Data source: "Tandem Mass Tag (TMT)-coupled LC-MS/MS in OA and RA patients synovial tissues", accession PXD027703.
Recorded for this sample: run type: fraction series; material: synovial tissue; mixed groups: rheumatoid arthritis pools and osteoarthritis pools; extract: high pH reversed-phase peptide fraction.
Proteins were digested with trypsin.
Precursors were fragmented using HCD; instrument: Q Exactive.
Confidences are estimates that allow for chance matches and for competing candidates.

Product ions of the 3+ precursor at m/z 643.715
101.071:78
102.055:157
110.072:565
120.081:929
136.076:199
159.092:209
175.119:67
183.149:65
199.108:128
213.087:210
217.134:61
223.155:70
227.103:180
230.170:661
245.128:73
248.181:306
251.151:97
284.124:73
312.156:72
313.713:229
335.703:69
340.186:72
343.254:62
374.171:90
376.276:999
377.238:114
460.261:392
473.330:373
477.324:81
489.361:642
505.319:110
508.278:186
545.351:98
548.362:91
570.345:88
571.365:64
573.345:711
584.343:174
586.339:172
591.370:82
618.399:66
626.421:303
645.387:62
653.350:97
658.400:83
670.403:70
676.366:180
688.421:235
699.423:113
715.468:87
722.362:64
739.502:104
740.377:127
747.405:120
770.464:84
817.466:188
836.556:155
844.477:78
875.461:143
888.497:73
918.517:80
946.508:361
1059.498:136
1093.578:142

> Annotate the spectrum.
{"376.276": "y1 +K(tmt)", "489.361": "y2 +L", "626.421": "y3 +H", "313.713": "y3 2+", "739.502": "y4 +L", "836.556": "y5 +P", "460.261": "b2 +(tmt)-TE", "573.345": "b3 +I", "670.403": "b4 +P", "817.466": "b5 +F", "946.508": "b6 +E", "1093.578": "b7 +F", "545.351": "a3", "918.517": "a6", "217.134": "internal-PF-CO", "223.155": "internal-LH-CO", "245.128": "internal-PF", "251.151": "internal-LH", "340.186": "internal-EIP", "374.171": "internal-PFE", "102.055": "Imm-E", "110.072": "Imm-H", "120.081": "Imm-F", "230.170": "tag ion"}

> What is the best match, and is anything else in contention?
(tmt)-TEIPFEFPLHLK(tmt) 99%

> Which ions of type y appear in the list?
y1, y2, y3, y4 and y5.

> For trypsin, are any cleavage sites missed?
There are none.

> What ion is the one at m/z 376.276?
The peak at m/z 376.276 comes from y1, that is, the last residue (K), charge 1+.

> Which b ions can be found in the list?
b2, b3, b4, b5, b6 and b7.